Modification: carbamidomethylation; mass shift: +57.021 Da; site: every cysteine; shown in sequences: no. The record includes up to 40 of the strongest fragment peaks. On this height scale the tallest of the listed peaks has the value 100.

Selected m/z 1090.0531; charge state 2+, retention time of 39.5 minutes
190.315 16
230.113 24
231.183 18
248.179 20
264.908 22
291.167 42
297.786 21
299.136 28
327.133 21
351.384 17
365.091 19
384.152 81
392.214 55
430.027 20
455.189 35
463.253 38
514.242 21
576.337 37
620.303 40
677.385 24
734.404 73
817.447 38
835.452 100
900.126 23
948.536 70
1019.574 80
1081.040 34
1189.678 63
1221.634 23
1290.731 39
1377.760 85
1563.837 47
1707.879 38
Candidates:
1. QTNGAGSWSTGLALTGTLATGSK	0.99
PTMs: none; Formula: C92H151N27O34; Monoisotopic mass: 2178.0917 Da; Mass error: -0.0 ppm; Share of listed intensity explained: 78%; Cleavages seen: 15 of 22; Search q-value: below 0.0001; Protein's organism: Flavobacterium johnsoniae; Neutral mass: 2178.092 Da; Order not fixed by the main ion series: Q1-T2, N3-A5, G6-S7, G11-L12, G21-K23
Annotation: 291.167 -> y3, 392.214 -> y4, 463.253 -> y5, 576.337 -> y6, 677.385 -> y7, 734.404 -> y8, 835.452 -> y9, 948.536 -> y10, 1019.574 -> y11, 1189.678 -> y13, 1290.731 -> y14, 1377.760 -> y15, 1563.837 -> y16, 1707.879 -> y18, 230.113 -> b2, 817.447 -> y9-H2O, 327.133 -> b3-NH3, 384.152 -> b4-NH3, 455.189 -> b5-NH3, 1081.040 -> precursor-H2O++

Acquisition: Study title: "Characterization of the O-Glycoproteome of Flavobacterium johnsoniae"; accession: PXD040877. The analysed material came from Flavobacterium johnsoniae UW101. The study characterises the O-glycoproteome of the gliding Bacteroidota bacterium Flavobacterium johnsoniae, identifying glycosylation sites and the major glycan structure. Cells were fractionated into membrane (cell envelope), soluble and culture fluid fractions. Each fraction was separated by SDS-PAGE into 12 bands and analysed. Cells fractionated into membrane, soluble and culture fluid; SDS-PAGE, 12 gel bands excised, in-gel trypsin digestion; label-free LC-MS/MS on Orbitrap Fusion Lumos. Experimental condition: strain: UW101; extract: SDS-PAGE gel bands, trypsin digest. For digestion, trypsin was used. Which instrument? Orbitrap Fusion Lumos.